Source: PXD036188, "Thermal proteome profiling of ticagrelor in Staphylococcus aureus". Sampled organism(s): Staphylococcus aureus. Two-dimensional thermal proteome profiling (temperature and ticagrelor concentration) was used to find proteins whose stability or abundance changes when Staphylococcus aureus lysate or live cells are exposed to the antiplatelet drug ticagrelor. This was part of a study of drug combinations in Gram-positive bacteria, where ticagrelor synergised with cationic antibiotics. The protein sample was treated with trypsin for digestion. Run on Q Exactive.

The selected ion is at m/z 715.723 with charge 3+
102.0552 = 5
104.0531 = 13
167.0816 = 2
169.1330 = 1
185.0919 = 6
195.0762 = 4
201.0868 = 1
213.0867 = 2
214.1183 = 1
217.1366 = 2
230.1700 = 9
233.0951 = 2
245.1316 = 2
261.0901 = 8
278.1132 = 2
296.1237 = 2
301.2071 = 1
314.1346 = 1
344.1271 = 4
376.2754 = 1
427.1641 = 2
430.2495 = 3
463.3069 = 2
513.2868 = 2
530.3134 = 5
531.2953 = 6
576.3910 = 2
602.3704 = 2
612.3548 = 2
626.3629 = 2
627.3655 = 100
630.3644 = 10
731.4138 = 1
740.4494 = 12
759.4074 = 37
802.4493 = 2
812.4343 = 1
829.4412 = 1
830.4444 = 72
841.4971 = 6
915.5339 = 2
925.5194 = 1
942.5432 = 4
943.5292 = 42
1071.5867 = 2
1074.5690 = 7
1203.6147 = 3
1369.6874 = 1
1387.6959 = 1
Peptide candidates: {"(tmt)-AETVEALMETTLPN(-nh3)GK(tmt)": "75%"}
Measured neutral mass: 2144.147 Da
Peak labels:
imm. E 102.06
imm. M 104.05
PN(-nh3)-CO internal 167.08
PN(-nh3) internal 195.08
EA internal 201.09
LM-CO internal 217.14
whole tag 230.17
ME-CO internal 233.10
LM internal 245.13
ME internal 261.09
b1 301.21
y1 376.28
b2 430.25
b3-H2O 513.29
y3 530.31
b3 531.30
a4 602.37
b4-H2O 612.35
y4 627.37
b4 630.36
a5 731.41
y5 740.45
b5 759.41
a6 802.45
b6-H2O 812.43
b6 830.44
y6 841.50
a7 915.53
b7-H2O 925.52
y7 942.54
b7 943.53
y8 1071.59
b8 1074.57
b9 1203.61
b11-H2O 1387.70